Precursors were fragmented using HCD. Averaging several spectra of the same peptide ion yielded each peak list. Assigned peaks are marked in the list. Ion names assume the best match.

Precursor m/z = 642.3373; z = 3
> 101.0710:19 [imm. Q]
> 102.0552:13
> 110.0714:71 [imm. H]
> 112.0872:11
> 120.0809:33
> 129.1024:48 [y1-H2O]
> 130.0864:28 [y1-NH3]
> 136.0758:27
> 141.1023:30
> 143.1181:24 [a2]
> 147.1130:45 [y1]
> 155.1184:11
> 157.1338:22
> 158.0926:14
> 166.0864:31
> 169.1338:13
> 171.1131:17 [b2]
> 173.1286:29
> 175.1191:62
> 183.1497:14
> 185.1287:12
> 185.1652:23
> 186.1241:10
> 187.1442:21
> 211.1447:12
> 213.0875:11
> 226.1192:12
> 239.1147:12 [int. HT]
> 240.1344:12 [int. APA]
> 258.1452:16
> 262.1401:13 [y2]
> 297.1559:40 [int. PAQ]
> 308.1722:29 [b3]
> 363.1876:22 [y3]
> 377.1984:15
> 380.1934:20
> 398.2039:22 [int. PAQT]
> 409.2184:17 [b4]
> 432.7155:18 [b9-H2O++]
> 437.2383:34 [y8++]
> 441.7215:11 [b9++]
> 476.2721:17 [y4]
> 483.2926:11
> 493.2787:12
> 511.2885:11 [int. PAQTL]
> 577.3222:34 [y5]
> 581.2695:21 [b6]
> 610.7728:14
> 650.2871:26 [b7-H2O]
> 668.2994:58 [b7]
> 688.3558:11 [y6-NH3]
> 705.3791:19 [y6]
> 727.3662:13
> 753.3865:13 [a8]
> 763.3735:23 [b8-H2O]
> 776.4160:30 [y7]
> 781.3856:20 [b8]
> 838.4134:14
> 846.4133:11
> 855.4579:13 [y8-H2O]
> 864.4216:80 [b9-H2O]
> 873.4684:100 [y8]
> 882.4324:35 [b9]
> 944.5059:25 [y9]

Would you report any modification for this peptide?
No, none.

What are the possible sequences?
GIHTGDSITVAPAQTLTDK
How sure: 99%
Could also be: none close

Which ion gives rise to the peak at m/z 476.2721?
The ion at m/z 476.2721 is y4, corresponding to the last 4 residues (LTDK), charge 1+.